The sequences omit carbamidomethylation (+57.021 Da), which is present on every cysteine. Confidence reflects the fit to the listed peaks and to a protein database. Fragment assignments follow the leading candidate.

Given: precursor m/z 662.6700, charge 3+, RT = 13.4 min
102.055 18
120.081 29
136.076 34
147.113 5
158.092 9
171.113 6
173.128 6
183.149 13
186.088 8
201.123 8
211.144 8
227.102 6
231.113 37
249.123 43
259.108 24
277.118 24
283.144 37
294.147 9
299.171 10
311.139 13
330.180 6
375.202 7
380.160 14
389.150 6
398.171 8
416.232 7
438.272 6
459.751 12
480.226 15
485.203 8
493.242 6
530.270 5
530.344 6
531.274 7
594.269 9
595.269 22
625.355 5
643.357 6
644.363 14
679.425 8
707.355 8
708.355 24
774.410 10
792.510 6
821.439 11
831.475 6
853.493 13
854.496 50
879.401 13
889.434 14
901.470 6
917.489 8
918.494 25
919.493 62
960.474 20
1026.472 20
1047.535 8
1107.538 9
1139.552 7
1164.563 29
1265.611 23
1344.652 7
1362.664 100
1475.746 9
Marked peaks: 530.344 [y4] | 774.410 [y6] | 889.434 [y7] | 960.474 [y8] | 1107.538 [y9] | 1164.563 [y10] | 1265.611 [y11] | 1362.664 [y12] | 1475.746 [y13] | 311.139 [b2] | 398.171 [b3] | 158.092 [y1-NH3] | 1344.652 [y12-H2O] | 380.160 [b3-H2O] | 493.242 [b4-H2O] | 283.144 [a2] | 102.055 [imm(E)] | 120.081 [imm(F)] | 136.076 [imm(Y)]
Sequence: YFSLIPTGFADEDINKR [firm]
Monoisotopic mass: 1984.9894 Da
Precursor mass error: -0.6 ppm
Share of listed intensity explained: 39%
Cleavages seen: 11 of 16
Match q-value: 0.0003

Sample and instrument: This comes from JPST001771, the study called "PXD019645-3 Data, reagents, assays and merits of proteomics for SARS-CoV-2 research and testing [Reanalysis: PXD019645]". Proteolysis: trypsin. The spectra were recorded on Orbitrap Fusion Lumos.